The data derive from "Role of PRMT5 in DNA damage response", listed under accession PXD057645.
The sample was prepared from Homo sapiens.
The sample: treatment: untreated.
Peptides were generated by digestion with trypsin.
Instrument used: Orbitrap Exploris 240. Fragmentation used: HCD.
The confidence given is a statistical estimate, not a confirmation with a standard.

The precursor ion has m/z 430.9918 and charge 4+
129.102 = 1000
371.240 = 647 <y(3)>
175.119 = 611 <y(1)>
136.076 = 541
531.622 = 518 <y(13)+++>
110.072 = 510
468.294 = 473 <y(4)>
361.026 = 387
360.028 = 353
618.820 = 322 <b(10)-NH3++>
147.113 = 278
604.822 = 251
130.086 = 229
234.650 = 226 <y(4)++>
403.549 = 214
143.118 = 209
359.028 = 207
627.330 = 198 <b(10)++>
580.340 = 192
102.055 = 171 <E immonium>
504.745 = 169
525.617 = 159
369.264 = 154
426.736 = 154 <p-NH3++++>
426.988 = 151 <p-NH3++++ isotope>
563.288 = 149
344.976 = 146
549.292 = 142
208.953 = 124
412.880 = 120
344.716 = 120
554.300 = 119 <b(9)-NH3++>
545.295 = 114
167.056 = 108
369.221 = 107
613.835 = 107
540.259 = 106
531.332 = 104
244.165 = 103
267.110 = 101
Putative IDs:
1. KEENRRPLTEPPVR [strong, 90%]
PTMs: none; Molecular formula: C73H125N25O23; Calculated mass: 1719.9380 Da; Precursor error: +0.0 ppm; Bonds covered: 4 of 13; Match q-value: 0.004; Protein: UBX domain-containing protein 7 (UBXN7, O94888); Location: 359-372; Taxon: Homo sapiens; Residues whose order the peaks leave open: E2-E10, P12-V13